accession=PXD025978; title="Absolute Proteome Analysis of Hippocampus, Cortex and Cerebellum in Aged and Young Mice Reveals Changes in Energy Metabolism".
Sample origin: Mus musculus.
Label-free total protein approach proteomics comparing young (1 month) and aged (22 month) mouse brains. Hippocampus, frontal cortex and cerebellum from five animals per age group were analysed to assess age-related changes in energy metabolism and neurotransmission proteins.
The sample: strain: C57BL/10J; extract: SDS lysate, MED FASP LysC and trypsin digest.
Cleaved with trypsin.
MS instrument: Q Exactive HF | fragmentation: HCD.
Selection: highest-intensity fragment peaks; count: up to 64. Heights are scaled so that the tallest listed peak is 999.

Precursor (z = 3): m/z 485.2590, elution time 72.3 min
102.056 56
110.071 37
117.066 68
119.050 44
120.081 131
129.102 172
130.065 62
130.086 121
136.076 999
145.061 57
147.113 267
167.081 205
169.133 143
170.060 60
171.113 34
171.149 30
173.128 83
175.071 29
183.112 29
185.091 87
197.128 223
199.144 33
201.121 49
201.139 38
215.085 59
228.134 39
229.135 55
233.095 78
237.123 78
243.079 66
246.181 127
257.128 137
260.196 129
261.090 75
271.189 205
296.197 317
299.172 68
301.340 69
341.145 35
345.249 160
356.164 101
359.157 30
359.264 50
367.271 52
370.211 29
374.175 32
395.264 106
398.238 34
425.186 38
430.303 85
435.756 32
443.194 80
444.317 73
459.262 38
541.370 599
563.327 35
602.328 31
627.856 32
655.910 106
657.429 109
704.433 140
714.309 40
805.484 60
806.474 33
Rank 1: EMLSSTTYPVVVK
Confidence: very strong, 99%
Chemical formula: C65H108N14O21S
Monoisotopic mass: 1452.7534 Da
Share of listed intensity explained: 66%
Backbone bonds with an ion: 9 of 12
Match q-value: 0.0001
Protein: Synapsin-1 (Syn1, O88935)
Location: 257-269
Residues the ladder does not order: E1-M2, S4-T6
Matched peaks:
y1+: 147.113
y2+: 246.181
y3+: 345.249
y3++: 173.128
y4+: 444.317
y5+: 541.370
y5++: 271.189
y6+: 704.433
y7+: 805.484
b2+: 261.090
b3+: 374.175
y1-H2O+: 129.102
y1-NH3+: 130.086
b2-H2O+: 243.079
b3-H2O+: 356.164
b4-H2O+: 443.194
a1+: 102.056
a2+: 233.095
int. PV-CO: 169.133
int. VV-CO: 171.149
int. SS: 175.071
int. PV: 197.128
int. VV: 199.144
int. PVV: 296.197
int. PVVV: 395.264
int. YPVV: 459.262
Y immonium: 136.076
Apparently also in the isolation window: GSSLRTPVNLAVLK [z=3] - b2+ 145.061, y2+ 260.196, y3+ 359.264, y4+ 430.303, b6+ 602.328, y6+ 657.429